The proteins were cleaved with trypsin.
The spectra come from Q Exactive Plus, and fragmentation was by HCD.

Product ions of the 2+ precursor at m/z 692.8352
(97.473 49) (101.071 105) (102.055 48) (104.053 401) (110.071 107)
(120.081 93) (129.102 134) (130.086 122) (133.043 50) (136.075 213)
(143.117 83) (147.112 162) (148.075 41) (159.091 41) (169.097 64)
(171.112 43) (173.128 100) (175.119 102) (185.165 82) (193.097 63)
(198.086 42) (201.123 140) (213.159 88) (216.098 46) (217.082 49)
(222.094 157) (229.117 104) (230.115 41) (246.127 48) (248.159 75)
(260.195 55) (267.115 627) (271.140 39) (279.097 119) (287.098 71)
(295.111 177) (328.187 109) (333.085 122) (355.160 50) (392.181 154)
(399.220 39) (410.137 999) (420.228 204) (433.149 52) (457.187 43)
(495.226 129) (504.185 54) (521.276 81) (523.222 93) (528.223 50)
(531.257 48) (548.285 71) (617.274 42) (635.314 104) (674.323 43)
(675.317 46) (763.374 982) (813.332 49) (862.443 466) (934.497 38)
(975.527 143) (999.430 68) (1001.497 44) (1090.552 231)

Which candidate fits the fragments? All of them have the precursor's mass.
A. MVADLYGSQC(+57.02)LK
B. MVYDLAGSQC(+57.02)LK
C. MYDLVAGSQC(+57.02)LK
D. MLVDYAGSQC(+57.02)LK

MYDLVAGSQC(+57.02)LK, labeled C.

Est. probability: 0.99
Explained peaks: 410.137 b_3; 763.374 y_7; 267.115 a_2; 862.443 y_8; 104.053 imm M; 1090.552 y_10; 136.075 imm Y; 420.228 y_3; 295.111 b_2; 147.112 y_1; 392.181 internal-YDL; 975.527 y_9; 201.123 internal-DL-CO; 129.102 y_1-H2O; 495.226 a_4; 130.086 y_1-NH3; 279.097 internal-YD; 328.187 internal-DLV; 101.071 imm Q; 229.117 internal-DL; 635.314 y_5; 523.222 b_4; 213.159 internal-LV; 143.117 internal-VA-CO; 185.165 internal-LV-CO; 548.285 y_4; 260.195 y_2; 433.149 internal-GSQC(+57.02); 133.043 imm C(cam); 531.257 y_4-NH3; 675.317 b_6-H2O; 216.098 internal-SQ; 171.112 internal-VA; 674.323 y_6-H2O; 198.086 internal-SQ-H2O; 399.220 internal-DLVA